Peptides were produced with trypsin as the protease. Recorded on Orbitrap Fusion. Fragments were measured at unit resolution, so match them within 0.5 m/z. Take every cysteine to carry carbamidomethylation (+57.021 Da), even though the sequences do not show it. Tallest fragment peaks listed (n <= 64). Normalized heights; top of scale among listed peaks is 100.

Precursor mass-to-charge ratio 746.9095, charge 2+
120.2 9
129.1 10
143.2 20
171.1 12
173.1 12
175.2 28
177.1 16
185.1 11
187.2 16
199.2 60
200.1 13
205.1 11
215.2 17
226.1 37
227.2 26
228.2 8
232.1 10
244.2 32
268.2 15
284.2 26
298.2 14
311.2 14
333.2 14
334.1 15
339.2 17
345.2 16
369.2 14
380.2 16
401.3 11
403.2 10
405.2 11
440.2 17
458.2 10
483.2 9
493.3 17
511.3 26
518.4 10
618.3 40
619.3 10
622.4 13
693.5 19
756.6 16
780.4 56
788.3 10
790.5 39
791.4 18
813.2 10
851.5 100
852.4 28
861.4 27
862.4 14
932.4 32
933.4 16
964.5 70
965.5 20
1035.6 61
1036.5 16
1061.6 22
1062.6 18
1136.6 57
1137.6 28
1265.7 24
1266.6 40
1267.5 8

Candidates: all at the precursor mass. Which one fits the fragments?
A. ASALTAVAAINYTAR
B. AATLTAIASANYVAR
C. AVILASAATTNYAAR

Result: B, AATLTAIASANYVAR.

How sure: 99%
Peak identities: 175.2 = y1, 345.2 = y3, 622.4 = y5, 693.5 = y6, 780.4 = y7, 851.5 = y8, 964.5 = y9, 1035.6 = y10, 518.4 = y10 2+, 1136.6 = y11, 143.2 = b2, 244.2 = b3, 458.2 = b5, 226.1 = b3-H2O, 339.2 = b4-H2O, 440.2 = b5-H2O, 511.3 = b6-H2O, 852.4 = y8 iso1, 965.5 = y9 iso1, 1036.5 = y10 iso1, 1137.6 = y11 iso1